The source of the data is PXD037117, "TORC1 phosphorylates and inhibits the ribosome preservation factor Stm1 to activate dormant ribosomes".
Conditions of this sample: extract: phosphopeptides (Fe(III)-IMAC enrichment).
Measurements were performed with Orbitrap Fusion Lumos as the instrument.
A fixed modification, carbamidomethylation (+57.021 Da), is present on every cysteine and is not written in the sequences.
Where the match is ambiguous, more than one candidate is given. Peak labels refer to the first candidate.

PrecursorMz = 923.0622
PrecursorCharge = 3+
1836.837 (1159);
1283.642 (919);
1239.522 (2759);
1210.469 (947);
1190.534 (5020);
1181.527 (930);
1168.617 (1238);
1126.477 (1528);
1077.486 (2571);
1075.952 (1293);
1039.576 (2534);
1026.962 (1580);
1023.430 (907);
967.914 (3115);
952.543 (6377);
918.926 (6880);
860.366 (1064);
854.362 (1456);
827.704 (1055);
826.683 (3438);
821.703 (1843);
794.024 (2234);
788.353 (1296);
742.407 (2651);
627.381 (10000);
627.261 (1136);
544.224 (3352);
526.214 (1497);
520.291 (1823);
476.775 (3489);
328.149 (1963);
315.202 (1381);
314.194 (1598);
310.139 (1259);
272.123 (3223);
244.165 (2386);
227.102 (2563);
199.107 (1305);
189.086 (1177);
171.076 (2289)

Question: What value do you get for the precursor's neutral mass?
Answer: Computed: 2766.165 Da. Method: (m/z − 1.00728) × 3.

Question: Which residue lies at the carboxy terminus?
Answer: K (lysine).

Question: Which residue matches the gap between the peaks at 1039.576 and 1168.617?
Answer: gap=129.041; residue=glutamate (E); residue mass=129.043

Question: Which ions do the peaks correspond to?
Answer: 171.076: b2-H2O; 189.086: b2; 199.107: int. TP; 227.102: int. PE; 244.165: y2; 272.123: b3-H2O; 310.139: int. TPE-H2O; 314.194: y6++; 315.202: y3; 328.149: int. TPE; 476.775: y9++; 520.291: y10++; 544.224: int. PETSE; 627.381: y6; 742.407: y7; 826.683: y22+++; 860.366: y23+++; 918.926: y17-H3PO4++; 952.543: y9; 967.914: y17++; 1023.430: y18-H2O++; 1026.962: y19-H3PO4++; 1039.576: y10; 1075.952: y19++; 1077.486: y20-H3PO4++; 1126.477: y20++; 1168.617: y11; 1190.534: y22-H3PO4++; 1239.522: y22++; 1283.642: y12; 1836.837: y17-H3PO4

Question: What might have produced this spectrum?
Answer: TSTPETSEPES[Phospho]EEDESPIDPSKAPK, probability 0.99